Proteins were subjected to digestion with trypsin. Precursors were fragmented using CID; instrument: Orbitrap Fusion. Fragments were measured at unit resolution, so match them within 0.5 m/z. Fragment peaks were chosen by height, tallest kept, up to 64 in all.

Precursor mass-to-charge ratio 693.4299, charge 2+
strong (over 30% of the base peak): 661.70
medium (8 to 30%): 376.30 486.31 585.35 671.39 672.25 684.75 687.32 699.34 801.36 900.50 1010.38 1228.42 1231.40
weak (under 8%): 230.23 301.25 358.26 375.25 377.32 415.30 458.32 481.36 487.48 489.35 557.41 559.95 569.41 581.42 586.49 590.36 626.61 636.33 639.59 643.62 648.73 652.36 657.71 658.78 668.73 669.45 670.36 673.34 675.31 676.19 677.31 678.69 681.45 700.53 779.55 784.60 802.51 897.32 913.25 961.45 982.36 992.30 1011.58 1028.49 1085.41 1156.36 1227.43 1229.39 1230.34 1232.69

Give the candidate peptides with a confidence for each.
  (tmt)-AGQVNPTIK(tmt) - 99%

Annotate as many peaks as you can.
486.31 (b3+) | 801.36 (y5+) | 376.30 (y1+) | 585.35 (b4+) | 687.32 (y4+) | 699.34 (b5+) | 671.39 (a5+) | 900.50 (y6+) | 1010.38 (b8+) | 489.35 (y2+) | 897.32 (b7+) | 669.45 (y4-H2O+) | 458.32 (a3+) | 301.25 (b1+) | 700.53 (b5+ 13C) | 1028.49 (y7+) | 590.36 (y3+) | 802.51 (y5+ 13C) | 586.49 (b4+ 13C) | 487.48 (b3+ 13C) | 681.45 (b5-H2O+) | 377.32 (y1+ 13C)

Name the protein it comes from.
Inactive dipeptidyl peptidase 10 (DPP10, Q8N608), residues 285 to 293.

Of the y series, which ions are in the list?
y1, y2, y3, y4, y5, y6 and y7.

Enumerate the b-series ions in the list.
b1, b3, b4, b5, b7 and b8.